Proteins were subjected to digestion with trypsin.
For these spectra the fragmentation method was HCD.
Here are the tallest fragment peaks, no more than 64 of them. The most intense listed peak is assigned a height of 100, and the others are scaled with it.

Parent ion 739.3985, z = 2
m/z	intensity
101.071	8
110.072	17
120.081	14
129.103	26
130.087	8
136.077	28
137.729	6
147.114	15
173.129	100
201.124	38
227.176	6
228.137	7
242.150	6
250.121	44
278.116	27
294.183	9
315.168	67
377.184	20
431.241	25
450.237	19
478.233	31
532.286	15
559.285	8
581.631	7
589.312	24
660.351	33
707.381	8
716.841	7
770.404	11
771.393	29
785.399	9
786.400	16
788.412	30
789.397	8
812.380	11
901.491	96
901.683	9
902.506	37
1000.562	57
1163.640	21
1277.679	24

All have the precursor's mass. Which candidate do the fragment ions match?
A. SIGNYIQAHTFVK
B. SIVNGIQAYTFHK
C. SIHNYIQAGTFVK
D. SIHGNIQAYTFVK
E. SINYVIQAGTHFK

E. Count the b and y ions that match: 3 for A, 5 for B, 3 for C, 3 for D and 13 for E.

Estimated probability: 0.99
Marked peaks:
imm Q 101.071
imm H 110.072
imm F 120.081
y1-18 129.103
y1-17 130.087
imm Y 136.077
y1 147.114
a2 173.129
b2 201.124
int. IN 228.137
int. IQ 242.150
int. NY-28 250.121
int. NY 278.116
y2 294.183
b3 315.168
int. NYV 377.184
y3 431.241
a4 450.237
b4 478.233
y4 532.286
b5-18 559.285
y5 589.312
y6 660.351
y7-18 770.404
y7 788.412
y8 901.491
y9 1000.562
y11 1277.679